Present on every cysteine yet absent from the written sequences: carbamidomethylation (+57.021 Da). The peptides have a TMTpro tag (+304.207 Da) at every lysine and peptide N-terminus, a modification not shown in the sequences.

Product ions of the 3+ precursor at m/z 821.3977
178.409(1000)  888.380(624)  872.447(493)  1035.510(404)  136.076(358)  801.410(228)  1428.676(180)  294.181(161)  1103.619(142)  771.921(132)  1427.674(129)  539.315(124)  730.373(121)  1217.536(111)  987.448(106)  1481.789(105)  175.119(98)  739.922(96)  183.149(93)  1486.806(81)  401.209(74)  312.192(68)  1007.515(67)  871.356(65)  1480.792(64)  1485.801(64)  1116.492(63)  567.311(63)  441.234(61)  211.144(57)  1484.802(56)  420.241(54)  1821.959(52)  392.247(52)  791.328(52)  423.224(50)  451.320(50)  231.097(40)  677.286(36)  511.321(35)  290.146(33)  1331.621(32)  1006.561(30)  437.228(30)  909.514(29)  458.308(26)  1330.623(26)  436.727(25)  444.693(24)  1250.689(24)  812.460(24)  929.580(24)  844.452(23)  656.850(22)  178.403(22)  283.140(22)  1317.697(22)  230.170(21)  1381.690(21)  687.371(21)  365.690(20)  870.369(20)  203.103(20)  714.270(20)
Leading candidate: DFYAAYPLTEVPNGSNEDR
Reliability: 99%
Bond coverage: 15 of 18
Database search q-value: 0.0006
Organism: Homo sapiens
Observed mass: 2461.171 Da
Peak identities: 136.076 -> Imm-Y | 175.119 -> y1 | 183.149 -> internal PL-CO | 203.103 -> internal TE-CO | 211.144 -> internal PL | 231.097 -> internal TE | 290.146 -> y2 | 294.181 -> internal PLT-H2O | 312.192 -> internal PLT | 392.247 -> a1 | 420.241 -> b1 | 441.234 -> internal PLTE | 444.693 -> y8²⁺ | 539.315 -> a2 | 567.311 -> b2 | 677.286 -> y6 | 730.373 -> b3 | 791.328 -> y7 | 801.410 -> b4 | 844.452 -> a5 | 870.369 -> y8-H2O | 871.356 -> y8-NH3 | 872.447 -> b5 | 888.380 -> y8 | 987.448 -> y9 | 1007.515 -> a6 | 1035.510 -> b6 | 1116.492 -> y10 | 1217.536 -> y11 | 1330.623 -> y12 | 1331.621 -> y12 isotope | 1427.674 -> y13 | 1428.676 -> y13 isotope

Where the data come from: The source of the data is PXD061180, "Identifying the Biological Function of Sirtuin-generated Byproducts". The biological material was derived from Homo sapiens. Sample details: strain: HCT116; material: cell lysate; extract: soluble fraction after 48-58 °C heat gradient; multiplexed treatments: water control, O-acetyl-ADP-ribose, ADP-ribose, nicotinamide, NAD, AMP (1 mM each). Proteolysis was carried out with trypsin. The spectra come from Orbitrap Fusion Lumos, and fragmentation was by HCD.